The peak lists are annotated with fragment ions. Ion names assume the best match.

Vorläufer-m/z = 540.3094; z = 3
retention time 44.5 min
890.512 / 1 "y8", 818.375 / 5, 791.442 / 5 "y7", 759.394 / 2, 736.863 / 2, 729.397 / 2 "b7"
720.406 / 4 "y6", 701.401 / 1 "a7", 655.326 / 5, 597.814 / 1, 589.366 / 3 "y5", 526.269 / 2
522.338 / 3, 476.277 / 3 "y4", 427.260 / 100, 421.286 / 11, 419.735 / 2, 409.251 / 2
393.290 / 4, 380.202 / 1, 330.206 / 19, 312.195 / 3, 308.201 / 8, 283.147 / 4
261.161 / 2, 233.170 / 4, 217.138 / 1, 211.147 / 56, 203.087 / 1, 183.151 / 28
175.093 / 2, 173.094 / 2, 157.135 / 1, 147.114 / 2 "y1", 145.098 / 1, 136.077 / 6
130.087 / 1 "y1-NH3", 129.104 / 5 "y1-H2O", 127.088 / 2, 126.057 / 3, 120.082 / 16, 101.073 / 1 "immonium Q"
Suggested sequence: AKNVTSQVAMLSLEK (0.90)
Mods: none; Bond coverage: 6 of 14; Organism: Leuconostoc gelidum; Neutral mass: 1617.906 Da; Residues whose order the peaks leave open: A1-Q7, S12-E14

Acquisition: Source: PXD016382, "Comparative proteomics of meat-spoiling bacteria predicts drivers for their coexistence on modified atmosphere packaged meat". Sample conditions: material: bacterial cells; medium: meat simulation medium; time: exponential growth phase. Proteins were cut into peptides with trypsin. The fragmentation method was HCD, and the measurements were made on Q Exactive HF-X.